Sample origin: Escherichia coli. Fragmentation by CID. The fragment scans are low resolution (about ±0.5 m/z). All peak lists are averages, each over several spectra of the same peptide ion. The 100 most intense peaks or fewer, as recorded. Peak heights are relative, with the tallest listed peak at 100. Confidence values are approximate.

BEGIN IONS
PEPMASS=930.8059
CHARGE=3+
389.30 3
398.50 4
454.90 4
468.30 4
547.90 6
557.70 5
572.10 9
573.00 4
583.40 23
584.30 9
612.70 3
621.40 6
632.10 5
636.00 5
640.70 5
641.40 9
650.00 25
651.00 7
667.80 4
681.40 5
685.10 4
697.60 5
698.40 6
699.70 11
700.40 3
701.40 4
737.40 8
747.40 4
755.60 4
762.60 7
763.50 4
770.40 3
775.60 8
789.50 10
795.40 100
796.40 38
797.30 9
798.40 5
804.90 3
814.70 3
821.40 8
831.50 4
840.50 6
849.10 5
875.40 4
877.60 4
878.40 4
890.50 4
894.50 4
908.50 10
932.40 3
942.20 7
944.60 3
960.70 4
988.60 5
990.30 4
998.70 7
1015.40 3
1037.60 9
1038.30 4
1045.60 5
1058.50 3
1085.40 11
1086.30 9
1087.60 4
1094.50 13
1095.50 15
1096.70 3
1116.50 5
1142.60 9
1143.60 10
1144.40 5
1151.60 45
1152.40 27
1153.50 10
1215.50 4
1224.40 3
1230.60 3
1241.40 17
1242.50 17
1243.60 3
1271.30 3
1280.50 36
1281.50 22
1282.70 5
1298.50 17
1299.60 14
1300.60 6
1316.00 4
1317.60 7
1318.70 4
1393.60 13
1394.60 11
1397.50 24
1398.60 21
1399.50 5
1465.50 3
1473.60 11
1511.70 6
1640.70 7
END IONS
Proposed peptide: RPLTFFC(+57.02)YGVGVLEGGELPDTHLGR
Assignment confidence: confident
Competing matches: n/a
Chemical formula: C126H192N34O36S
Cleavages seen: 15 of 24
Protein: DNA ligase (ligA, P15042)
Annotation:
* 583.40 = y5
* 698.40 = y6
* 795.40 = y7
* 908.50 = y8
* 1037.60 = y9
* 1094.50 = y10
* 1151.60 = y11
* 1280.50 = y12
* 1393.60 = y13
* 775.60 = y15 2+
* 1317.60 = y24 2+
* 468.30 = b4
* 1085.40 = b8
* 1142.60 = b9
* 572.10 = b9 2+
* 1241.40 = b10
* 1298.50 = b11
* 650.00 = b11 2+
* 1397.50 = b12
* 699.70 = b12 2+
* 1095.50 = b20-H2O 2+
* 584.30 = y5 M+1
* 796.40 = y7 M+1
* 1086.30 = b8 M+1
* 1152.40 = y11 M+1
* 1281.50 = y12 M+1
* 1299.60 = b11 M+1
* 1394.60 = y13 M+1
* 1398.60 = b12 M+1